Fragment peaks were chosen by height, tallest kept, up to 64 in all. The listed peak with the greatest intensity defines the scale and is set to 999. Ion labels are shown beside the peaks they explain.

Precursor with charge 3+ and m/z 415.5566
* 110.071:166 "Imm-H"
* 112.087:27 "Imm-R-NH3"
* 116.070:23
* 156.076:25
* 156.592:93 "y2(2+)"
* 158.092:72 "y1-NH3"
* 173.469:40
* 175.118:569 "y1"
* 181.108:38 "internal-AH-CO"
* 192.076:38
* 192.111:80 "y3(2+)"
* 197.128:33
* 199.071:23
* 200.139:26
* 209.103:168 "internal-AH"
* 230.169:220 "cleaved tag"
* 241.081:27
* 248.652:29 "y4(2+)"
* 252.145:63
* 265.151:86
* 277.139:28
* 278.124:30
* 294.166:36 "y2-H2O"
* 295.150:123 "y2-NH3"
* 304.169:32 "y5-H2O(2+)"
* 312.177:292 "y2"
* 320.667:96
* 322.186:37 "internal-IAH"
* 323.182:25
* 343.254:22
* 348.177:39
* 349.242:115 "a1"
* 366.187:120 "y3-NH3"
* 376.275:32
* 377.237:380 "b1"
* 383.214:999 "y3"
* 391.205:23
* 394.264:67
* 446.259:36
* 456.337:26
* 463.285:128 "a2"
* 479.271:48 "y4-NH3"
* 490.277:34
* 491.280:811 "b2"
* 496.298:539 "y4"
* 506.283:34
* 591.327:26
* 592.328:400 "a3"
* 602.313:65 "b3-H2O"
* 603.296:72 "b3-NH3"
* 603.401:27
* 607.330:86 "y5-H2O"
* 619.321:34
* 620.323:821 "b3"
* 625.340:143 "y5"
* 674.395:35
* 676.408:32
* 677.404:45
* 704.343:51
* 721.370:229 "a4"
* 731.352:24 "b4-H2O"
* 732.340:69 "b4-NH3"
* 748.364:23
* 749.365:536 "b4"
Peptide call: (tmt)-FNEEIAHR
Confidence in the match: 0.99
Other contenders: nothing close
Mods: a TMT 6/10/11-plex tag on the N-terminus
Molecular formula: C52[13C]4H86N15[15N]O16
Calculated mass: 1243.6512 Da
Error: -2.6 ppm
Intensity explained: 87%
Cleavages seen: 7 of 7
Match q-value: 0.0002
Taxon: Chaetomium thermophilum
Observed mass: 1243.648 Da
Order not shown by the fragments: none

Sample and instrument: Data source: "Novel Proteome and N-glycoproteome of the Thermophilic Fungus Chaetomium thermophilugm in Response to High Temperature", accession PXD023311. Sample: Thermochaetoides thermophila. The sample: strain: CGMCC 3.17990; material: mycelium; medium: CCM medium; time: 3 days growth; temperature: 30, 50 and 55 °C mixed in one TMT set; fraction: 9. The peptides come from proteins digested with trypsin. Instrument = Q Exactive Plus; fragmentation = HCD.